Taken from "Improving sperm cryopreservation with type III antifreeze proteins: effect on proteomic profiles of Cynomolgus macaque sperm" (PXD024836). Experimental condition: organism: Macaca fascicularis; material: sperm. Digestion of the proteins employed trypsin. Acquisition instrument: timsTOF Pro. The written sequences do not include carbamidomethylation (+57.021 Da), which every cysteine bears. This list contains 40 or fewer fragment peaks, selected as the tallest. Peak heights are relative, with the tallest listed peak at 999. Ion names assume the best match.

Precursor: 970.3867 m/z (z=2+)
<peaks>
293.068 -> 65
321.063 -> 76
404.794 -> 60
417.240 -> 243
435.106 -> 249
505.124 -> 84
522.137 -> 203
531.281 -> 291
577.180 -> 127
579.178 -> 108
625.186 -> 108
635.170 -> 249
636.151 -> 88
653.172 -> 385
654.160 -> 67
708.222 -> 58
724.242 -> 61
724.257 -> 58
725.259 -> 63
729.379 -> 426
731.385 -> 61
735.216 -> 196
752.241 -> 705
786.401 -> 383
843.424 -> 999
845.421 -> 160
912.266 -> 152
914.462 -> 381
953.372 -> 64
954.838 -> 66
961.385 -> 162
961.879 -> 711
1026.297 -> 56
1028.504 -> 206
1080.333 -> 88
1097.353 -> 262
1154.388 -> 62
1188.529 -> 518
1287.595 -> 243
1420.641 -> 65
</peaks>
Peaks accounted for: 293.07 = a2+, 321.06 = b2+, 417.24 = y3+, 435.11 = b3+, 522.14 = b4+, 531.28 = y4+, 625.19 = a5+, 635.17 = b5-H2O+, 636.15 = b5-NH3+, 653.17 = b5+, 729.38 = y6+, 735.22 = b6-NH3+, 752.24 = b6+, 786.40 = y7+, 843.42 = y8+, 912.27 = b7+, 914.46 = y9+, 961.39 = precursor-H2O++, 961.88 = precursor-NH3++, 1026.30 = b8+, 1028.50 = y10+, 1080.33 = b9-NH3+, 1097.35 = b9+, 1154.39 = b10+, 1188.53 = y11+, 1287.60 = y12+
Best match: CCNSMVCNAGGPTNLER
Confidence: very strong
Could also be: none
PTMs: only the fixed ones
Theoretical neutral mass: 1938.7805 Da
Share of listed intensity explained: 87%
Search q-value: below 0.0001
Precursor neutral mass: 1938.759 Da
Order not fixed by the main ion series: P12-T13, L15-R17